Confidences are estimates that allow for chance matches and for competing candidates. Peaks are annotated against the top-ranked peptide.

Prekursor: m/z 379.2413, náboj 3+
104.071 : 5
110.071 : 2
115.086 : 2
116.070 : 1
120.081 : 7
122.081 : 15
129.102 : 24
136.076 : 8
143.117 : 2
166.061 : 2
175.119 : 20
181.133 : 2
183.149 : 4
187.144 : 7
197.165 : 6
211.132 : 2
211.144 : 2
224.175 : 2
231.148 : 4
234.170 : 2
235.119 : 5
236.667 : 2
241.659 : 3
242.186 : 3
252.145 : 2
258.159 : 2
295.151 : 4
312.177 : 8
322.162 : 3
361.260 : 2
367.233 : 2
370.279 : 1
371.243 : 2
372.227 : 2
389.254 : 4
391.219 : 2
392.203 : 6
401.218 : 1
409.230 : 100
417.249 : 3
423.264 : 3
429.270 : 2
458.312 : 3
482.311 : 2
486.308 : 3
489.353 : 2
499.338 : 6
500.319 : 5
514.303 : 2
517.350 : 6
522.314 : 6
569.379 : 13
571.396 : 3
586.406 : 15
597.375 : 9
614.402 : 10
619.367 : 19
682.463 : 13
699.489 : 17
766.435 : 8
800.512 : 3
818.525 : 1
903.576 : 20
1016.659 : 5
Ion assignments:
- y1 +R, 175.119
- y2 +H, 312.177
- y3 +P, 409.230
- y4 +L, 522.314
- y5 +P, 619.367
- y6 +F, 766.435
- b2 +KI, 242.186
- b3 +K, 370.279
- b4 +F, 517.350
- b5 +P, 614.402
- y2-17, 295.151
- y3-18, 391.219
- y3-17, 392.203
- b2-18, 224.175
- b4-18, 499.338
- b4-17, 500.319
- b5-17, 597.375
- a4, 489.353
- a5, 586.406
- int PL-28, 183.149
- int PL, 211.144
- int PH, 235.119
- int IKF, 389.254
- int IKFP, 486.308
- immonium H, 110.071
- immonium F, 120.081
Sequences that fit:
* KIKFPLPHR (99%)
Chemical formula: C55H90N16O10 | Mass error: -0.5 ppm | Share of listed intensity explained: 57% | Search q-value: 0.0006 | From protein: Large ribosomal subunit protein eL20 (RPL18A, Q02543) | Location: 149-157 | Measured neutral mass: 1134.702 Da

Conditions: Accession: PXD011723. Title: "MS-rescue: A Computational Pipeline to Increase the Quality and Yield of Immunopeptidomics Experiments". The sample was taken from Homo sapiens. Immunopeptidomics of the Jurkat T-cell leukemia line, in which HLA class I peptides were isolated after cell lysis with different detergents at concentrations above or below their critical micelle concentration. The data serve to test a computational pipeline that refines peptide-spectrum assignment using the HLA allele binding specificities of the cell line. Undigested sample; no protease applied. Instrument: Orbitrap Fusion Lumos.